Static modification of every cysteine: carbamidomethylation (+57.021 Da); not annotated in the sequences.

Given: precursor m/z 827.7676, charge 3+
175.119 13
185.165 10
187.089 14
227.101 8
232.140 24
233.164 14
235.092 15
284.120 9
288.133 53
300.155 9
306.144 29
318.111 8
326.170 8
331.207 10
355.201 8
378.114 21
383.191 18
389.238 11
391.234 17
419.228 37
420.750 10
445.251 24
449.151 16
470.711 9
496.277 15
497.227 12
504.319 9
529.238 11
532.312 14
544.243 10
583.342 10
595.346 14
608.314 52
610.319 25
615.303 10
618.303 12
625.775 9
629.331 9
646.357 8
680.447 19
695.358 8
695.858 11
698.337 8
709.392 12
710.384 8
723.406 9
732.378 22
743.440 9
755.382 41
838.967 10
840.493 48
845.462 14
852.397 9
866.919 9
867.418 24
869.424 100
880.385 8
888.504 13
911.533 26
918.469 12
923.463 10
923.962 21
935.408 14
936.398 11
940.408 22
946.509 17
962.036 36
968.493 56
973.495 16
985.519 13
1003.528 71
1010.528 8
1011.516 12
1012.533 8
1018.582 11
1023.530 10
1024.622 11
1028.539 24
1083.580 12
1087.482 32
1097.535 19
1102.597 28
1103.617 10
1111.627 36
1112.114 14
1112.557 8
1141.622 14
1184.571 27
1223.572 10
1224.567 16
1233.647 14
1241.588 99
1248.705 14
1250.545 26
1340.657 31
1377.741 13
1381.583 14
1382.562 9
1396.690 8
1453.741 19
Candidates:
1. GTFIINPEGVLVGSEVNFYNVGR: almost certain, 99%
Precursor mass error: +4.4 ppm | Share of listed intensity explained: 45% | Bond coverage: 17 of 22 | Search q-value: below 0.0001
Peak labels:
ion	m/z
y7	869.42
y11	1241.59
y8	968.49
b3-H2O	288.13
y5	608.31
y6	755.38
b4	419.23
y12	1340.66
b3	306.14
y10	1184.57
y4	445.25
b10	1028.54
y2	232.14
y13	1453.74
y9	1097.54
int PEGV	383.19
a4	391.23
y11-NH3	1224.57
int PEGVL	496.28
b5	532.31
int PEGVLV	595.35
b11	1141.62
y1	175.12
b10-NH3	1011.52
y17 2+	918.47
y11-H2O	1223.57
y3	331.21
y7-NH3	852.40
a5	504.32
b6-NH3	629.33
b10-H2O	1010.53
int PE	227.10
b6	646.36

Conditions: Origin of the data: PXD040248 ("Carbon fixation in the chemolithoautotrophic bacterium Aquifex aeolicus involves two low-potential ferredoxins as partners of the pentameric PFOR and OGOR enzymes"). Biological source: Aquifex aeolicus. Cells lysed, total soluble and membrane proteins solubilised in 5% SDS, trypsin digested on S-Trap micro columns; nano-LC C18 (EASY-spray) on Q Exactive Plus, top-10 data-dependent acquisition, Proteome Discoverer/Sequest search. Sample details: strain: VF5; material: cells; medium: SME mineral medium with thiosulfate under H2/CO2; time: late exponential phase; extract: total protein extract (5% SDS), S-Trap digestion. Digestion: trypsin. Fragmented using HCD.